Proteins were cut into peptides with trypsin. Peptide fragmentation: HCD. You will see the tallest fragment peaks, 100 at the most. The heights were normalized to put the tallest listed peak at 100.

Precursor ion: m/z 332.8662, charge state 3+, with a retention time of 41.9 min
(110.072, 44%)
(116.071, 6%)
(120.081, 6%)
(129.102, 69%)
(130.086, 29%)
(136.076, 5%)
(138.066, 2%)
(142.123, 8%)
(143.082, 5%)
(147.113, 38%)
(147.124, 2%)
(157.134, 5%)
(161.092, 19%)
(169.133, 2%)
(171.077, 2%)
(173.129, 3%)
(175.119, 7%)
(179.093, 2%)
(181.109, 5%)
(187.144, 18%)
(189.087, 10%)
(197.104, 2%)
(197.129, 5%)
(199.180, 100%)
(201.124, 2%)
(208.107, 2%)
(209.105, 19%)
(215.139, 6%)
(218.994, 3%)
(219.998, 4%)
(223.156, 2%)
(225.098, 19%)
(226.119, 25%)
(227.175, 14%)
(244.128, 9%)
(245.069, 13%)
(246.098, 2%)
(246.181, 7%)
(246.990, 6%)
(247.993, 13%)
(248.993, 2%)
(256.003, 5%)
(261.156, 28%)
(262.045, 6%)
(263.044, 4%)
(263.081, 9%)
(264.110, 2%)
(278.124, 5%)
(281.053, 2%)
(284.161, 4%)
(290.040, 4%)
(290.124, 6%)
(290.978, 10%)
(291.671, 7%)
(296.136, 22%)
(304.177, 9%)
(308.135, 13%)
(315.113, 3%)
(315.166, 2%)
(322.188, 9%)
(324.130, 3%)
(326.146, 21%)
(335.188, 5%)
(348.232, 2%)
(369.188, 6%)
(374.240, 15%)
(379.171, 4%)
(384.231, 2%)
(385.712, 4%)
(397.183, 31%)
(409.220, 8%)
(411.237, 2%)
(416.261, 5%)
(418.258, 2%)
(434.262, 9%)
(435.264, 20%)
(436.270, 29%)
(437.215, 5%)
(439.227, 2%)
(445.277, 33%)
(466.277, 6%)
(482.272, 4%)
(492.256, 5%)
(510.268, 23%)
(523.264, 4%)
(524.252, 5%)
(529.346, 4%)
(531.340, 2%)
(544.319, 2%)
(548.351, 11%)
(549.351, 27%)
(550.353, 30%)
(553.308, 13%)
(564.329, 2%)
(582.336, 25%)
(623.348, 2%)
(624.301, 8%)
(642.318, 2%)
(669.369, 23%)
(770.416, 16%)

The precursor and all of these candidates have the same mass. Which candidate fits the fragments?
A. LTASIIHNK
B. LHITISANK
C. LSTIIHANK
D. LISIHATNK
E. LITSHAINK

E fits best. Matched b and y ions stand at 3 for A, 2 for B, 5 for C, 5 for D and 12 for E.

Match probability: 0.99
Assignments:
110.07 → imm H
129.10 → y1-H2O
130.09 → y1-NH3
147.11 → y1
199.18 → a2
227.18 → b2
244.13 → y2-NH3
261.16 → y2
278.12 → int(SHA-H2O)
291.67 → y5^2
296.14 → int(SHA)
308.14 → int(TSH-H2O)
322.19 → int(HAI)
326.15 → int(TSH)
335.19 → y6^2
374.24 → y3
385.71 → y7^2
397.18 → int(TSHA)
409.22 → int(SHAI)
439.23 → int(ITSH)
445.28 → y4
582.34 → y5
623.35 → b6
669.37 → y6
770.42 → y7